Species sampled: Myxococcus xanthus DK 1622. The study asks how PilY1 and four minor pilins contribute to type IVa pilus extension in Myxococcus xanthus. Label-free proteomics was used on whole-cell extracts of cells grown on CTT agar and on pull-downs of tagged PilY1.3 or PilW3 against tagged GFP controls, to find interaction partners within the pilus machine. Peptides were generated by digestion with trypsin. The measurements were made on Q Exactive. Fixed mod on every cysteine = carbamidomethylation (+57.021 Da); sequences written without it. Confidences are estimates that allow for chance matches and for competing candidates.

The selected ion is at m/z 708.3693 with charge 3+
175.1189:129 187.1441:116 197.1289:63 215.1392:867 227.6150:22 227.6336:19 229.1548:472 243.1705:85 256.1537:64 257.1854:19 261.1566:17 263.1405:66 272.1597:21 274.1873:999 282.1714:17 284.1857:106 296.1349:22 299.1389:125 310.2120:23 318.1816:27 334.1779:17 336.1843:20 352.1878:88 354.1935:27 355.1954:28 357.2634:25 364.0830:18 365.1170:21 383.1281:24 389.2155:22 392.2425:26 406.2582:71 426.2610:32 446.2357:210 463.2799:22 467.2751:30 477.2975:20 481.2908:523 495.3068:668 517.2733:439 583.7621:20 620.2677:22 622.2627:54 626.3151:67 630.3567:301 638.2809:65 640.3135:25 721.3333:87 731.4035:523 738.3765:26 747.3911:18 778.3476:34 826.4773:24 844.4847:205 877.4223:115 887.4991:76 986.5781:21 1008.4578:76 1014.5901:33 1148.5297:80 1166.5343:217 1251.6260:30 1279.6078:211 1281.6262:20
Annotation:
y2+: 274.1873
LT internal: 215.1392
y7+: 731.4035
y5+: 517.2733
y6+: 630.3567
b11+: 1166.5343
b12+: 1279.6078
y4+: 446.2357
y8+: 844.4847
y1+: 175.1189
a2+: 299.1389
LT-CO internal: 187.1441
b8+: 877.4223
b6+: 721.3333
b11-H2O+: 1148.5297
b9+: 1008.4578
LT-H2O internal: 197.1289
b5+: 622.2627
b7+: 778.3476
y10+: 1014.5901
a12+: 1251.6260
b14-H2O++: 738.3765
b12++: 640.3135
y8-H2O+: 826.4773
SAH internal: 296.1349
y3+: 389.2155
TGL internal: 272.1597
b11++: 583.7621
b14++: 747.3911
Rank 1: YYSAHVGVMTGLLTLAGDVR (99%)
PTMs: none
Elemental formula: C95H151N25O28S
Error: -1.0 ppm
Share of listed intensity explained: 64%
Source protein: PorV/PorQ family protein (MXAN_1424, Q1DCE2)
Organism: Myxococcus xanthus